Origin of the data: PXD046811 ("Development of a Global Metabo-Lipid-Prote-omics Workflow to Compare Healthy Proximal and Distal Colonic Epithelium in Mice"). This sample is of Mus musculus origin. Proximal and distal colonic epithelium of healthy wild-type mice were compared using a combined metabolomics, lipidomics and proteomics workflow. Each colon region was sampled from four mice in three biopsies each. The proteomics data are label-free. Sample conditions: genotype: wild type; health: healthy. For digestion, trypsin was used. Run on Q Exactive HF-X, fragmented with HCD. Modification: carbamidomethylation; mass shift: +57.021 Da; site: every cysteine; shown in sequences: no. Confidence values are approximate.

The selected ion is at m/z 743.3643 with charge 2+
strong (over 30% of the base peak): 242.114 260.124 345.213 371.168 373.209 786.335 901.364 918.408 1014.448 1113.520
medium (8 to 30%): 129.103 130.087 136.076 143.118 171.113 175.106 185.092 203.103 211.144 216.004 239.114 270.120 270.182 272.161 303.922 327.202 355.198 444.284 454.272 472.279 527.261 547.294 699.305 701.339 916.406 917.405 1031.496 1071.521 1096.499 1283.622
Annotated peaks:
ion	m/z
y2	270.12
y3	371.17
y5	527.26
y7	699.31
y8	786.34
y9	901.36
y10	1014.45
y11	1113.52
y13	1283.62
b2	203.10
b3	260.12
b4	373.21
b5	472.28
y11-NH3	1096.50
b2-H2O	185.09
b3-H2O	242.11
b4-H2O	355.20
b5-H2O	454.27
a2	175.11
a4	345.21
a5	444.28
GI-CO internal	143.12
GI internal	171.11
TH internal	239.11
GIV internal	270.18
TGI internal	272.16
Rank 1: TTGIVLDSGDGVTHN
How sure: 99%
Alternatives: none found
Modified residues: none; Formula: C61H100N18O25; Calculated monoisotopic mass: 1484.7107 Da; Share of listed intensity explained: 79%; Cleavages seen: 10 of 14; Observed mass: 1484.714 Da; Specificity: one end was not made by the enzyme